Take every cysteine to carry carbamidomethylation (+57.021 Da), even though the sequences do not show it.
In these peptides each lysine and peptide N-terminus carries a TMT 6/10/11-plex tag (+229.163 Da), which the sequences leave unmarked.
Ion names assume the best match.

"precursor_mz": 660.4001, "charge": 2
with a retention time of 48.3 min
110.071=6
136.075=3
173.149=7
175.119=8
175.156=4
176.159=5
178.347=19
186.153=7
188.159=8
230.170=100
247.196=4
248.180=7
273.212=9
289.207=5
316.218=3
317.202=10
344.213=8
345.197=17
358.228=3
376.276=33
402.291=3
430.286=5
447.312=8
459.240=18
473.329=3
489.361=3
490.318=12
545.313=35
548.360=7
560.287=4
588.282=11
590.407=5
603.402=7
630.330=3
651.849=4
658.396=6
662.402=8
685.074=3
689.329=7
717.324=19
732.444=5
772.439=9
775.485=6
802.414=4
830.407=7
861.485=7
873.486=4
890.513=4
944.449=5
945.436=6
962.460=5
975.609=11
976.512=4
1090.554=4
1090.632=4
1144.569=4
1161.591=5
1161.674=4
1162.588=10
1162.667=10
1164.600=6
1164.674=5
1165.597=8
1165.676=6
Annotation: 230.170 = cleaved tag, 545.313 = b3, 376.276 = y1, 317.202 = b1, 772.439 = b5, 447.312 = y2, 662.402 = y4, 548.360 = y3, 775.485 = y5, 658.396 = b4, 430.286 = b2, 289.207 = a1, 873.486 = b6, 890.513 = y6, 402.291 = a2
Top hit: SLDINTAK - 99%
Elemental formula: C52[13C]8H104N12[15N]2O18; Share of listed intensity explained: 42%; Bonds covered: 7 of 7; Precursor neutral mass: 1318.786 Da; Residues the ladder does not order: none

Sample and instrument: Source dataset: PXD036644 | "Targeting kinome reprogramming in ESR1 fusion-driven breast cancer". Organisms in this study: Homo sapiens and Mus musculus. Experimental condition: material: patient-derived xenograft tumor; clinical group: ER-positive breast cancer; fraction: 05. The proteins underwent trypsin digestion. Fragment spectra were generated by HCD and measured on LTQ Orbitrap.